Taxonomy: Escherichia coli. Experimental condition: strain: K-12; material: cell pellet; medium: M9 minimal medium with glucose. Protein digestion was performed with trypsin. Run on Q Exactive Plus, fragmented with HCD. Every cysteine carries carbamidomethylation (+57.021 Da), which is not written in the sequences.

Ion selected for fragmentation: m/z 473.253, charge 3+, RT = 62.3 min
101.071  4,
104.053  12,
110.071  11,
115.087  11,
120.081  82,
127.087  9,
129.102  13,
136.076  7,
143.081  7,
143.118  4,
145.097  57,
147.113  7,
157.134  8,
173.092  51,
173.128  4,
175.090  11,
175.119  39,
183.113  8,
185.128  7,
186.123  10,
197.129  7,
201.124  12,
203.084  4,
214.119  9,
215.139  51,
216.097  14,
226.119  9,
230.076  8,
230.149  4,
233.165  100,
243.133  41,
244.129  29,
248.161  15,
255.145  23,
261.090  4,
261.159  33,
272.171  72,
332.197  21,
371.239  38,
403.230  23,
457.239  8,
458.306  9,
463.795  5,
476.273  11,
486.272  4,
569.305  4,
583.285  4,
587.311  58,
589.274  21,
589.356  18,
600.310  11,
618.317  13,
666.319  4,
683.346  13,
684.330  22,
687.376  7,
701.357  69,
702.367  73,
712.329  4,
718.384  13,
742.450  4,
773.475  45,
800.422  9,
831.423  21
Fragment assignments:
- 233.17: a2
- 120.08: imm(F)
- 272.17: y2
- 701.36: y6
- 587.31: y5
- 145.10: int. AT-CO
- 173.09: int. AT
- 175.12: y1
- 371.24: y3
- 261.16: b2
- 244.13: int. AAT
- 255.15: y2-NH3
- 403.23: b4
- 684.33: y6-NH3
- 332.20: b3
- 216.10: int. TN
- 618.32: b6
- 683.35: y6-H2O
- 201.12: int. TV
- 115.09: int. AA-CO
- 600.31: b6-H2O
- 186.12: y3^2
- 800.42: y7
- 226.12: int. AAT-H2O
- 214.12: int. NV
- 230.08: int. ND
- 183.11: int. TV-H2O
- 157.13: int. IA-CO
- 197.13: int. VP
- 143.08: int. AA
- 185.13: int. IA
- 173.13: int. TV-CO
- 569.31: y5-H2O
- 486.27: b5-H2O
Putative IDs: {"FIAATNVNDTVPR": "99%"}
Theoretical neutral mass: 1416.7361 Da; Share of listed intensity explained: 67%; Cleavages seen: 9 of 12; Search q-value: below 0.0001; Measured neutral mass: 1416.737 Da; Residues the ladder does not order: F1-I2, T5-N6, D9-T10